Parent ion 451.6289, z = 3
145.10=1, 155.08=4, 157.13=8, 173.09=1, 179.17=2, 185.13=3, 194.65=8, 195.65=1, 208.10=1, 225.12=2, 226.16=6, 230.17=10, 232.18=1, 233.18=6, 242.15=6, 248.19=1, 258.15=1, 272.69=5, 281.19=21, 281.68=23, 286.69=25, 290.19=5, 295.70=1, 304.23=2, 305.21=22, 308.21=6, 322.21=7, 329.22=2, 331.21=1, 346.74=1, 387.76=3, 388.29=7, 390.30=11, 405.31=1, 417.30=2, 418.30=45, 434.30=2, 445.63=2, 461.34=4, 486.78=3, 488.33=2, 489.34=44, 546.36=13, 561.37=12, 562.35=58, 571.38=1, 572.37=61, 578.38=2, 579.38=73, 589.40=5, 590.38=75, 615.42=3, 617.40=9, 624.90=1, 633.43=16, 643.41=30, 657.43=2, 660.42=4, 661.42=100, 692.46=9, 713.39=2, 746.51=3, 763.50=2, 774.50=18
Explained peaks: [(661.42, "b4"), (590.38, "b3"), (579.38, "y2"), (572.37, "b3-H2O"), (562.35, "y2-NH3"), (418.30, "b1"), (489.34, "b2"), (643.41, "b4-H2O"), (281.68, "y2-NH3^2"), (305.21, "intact tag"), (774.50, "b5"), (633.43, "a4"), (561.37, "y2-H2O"), (390.30, "a1"), (692.46, "y3"), (157.13, "int. AL-CO"), (226.16, "y1^2"), (242.15, "int. LQ"), (290.19, "y2^2"), (155.08, "int. AT-H2O"), (461.34, "a2"), (185.13, "int. AL"), (746.51, "a5"), (445.63, "precursor-H2O^3"), (763.50, "y4"), (434.30, "y1-NH3"), (173.09, "int. AT"), (346.74, "y3^2"), (145.10, "int. AT-CO")]
First choice: [TMTpro]-LATALQK[TMTpro]
Estimated confidence: secure
Calculated mass: 1351.8684 Da
Precursor error: -2.6 ppm
Intensity explained: 80%
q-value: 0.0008
Observed mass: 1351.865 Da

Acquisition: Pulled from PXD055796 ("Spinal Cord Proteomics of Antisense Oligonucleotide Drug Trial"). The sample under study is from Homo sapiens. Recorded for this sample: run type: fraction series; material: spinal cord tissue; extract: high-pH reversed-phase peptide fraction; fraction: 28. Proteolysis: trypsin. Acquisition details: instrument Orbitrap Astral, fragmentation HCD.